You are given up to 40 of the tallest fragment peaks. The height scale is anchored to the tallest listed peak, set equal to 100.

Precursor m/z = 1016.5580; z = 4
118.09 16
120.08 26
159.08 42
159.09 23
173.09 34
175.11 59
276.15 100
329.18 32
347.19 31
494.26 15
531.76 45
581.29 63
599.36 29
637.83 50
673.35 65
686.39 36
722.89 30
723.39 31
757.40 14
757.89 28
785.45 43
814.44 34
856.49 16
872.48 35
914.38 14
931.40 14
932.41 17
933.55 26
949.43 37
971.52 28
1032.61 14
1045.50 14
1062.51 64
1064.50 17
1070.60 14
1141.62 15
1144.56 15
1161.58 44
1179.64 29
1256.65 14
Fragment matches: {"y1": 118.09, "imm(F)": 120.08, "internal TG": 159.08, "imm(W)": 159.09, "internal AT": 173.09, "y2": 175.11, "y3": 276.15, "y4-18": 329.18, "y4": 347.19, "y5": 494.26, "b8-17": 932.41, "y9": 933.55, "b8": 949.43, "y10": 1032.61, "b9": 1062.51, "b10-17": 1144.56, "b10": 1161.58, "y11": 1179.64, "b11-18": 1256.65}
Best candidate: QETM[Oxidation]QTTLIVLAVSIVMALALWGIDGIM[Oxidation]VRLVAFATGV
How sure: fairly high
Mods: oxidation on M4 and oxidation on M28
Formula: C184H308N44O52S3
Monoisotopic mass: 4062.1971 Da
Precursor error: +1.4 ppm
Intensity explained: 50%
Cleavages seen: 11 of 37
Protein match: Protein translocase subunit SecE (secE, Q9KV36)
Position in protein: 89-126
Order not shown by the fragments: Q1-L8, L11-I27, R30-A33

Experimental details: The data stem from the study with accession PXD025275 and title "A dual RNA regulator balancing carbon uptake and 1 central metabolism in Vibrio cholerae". organism=Vibrio cholerae O1 biovar El Tor str. N16961. Conditions of this sample: material: cell lysate immunoprecipitate; genotype: wild type with empty vector control; treatment: anti-FLAG pull-down; medium: LB; time: mid-log phase. Cleavage enzyme: trypsin. Instrument: Q Exactive Plus (fragmentation by HCD).